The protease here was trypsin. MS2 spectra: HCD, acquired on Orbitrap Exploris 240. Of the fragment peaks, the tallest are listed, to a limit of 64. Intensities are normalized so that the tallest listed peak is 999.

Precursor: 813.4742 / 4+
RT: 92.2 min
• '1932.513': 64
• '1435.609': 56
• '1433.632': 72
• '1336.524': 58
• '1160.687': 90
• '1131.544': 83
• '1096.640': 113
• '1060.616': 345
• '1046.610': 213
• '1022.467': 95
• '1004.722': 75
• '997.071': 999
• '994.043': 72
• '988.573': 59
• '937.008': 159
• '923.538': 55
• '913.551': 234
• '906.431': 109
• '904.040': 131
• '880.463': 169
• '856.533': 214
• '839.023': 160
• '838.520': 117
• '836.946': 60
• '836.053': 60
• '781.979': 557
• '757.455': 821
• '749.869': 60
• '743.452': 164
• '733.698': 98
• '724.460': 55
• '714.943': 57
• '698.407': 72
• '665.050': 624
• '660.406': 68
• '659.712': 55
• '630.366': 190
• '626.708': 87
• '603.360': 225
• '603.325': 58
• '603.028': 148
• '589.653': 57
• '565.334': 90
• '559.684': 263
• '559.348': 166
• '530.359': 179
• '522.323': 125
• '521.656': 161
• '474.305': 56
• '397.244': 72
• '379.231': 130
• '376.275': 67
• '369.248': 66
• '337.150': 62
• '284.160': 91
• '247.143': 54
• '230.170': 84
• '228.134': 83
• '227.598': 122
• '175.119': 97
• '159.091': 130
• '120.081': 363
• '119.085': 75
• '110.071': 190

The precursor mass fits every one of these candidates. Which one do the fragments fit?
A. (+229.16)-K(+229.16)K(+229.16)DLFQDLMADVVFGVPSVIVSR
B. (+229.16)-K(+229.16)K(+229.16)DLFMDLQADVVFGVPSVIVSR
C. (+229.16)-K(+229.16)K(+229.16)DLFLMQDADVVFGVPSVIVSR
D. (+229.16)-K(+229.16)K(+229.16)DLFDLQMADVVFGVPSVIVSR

A

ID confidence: secure, 99%
Marked peaks: imm F = 120.08; y1 = 175.12; intact tag = 230.17; internal VF = 247.14; internal VPS = 284.16; y7^2 = 379.23; internal PSVI = 397.24; y4 = 474.31; b7^3 = 521.66; b3^2 = 530.36; b8^3 = 559.35; b8^3 isotope = 559.68; b9^3 = 603.03; b9^3 isotope = 603.36; b10^3 = 626.71; y6 = 660.41; b11^3 = 665.05; b6^2 = 724.46; y7 = 757.46; b7^2 = 781.98; b8^2 = 838.52; b8^2 isotope = 839.02; y8 = 856.53; b9^2 = 904.04; y9 = 913.55; b11^2 = 997.07; b12^2 = 1046.61; y10 = 1060.62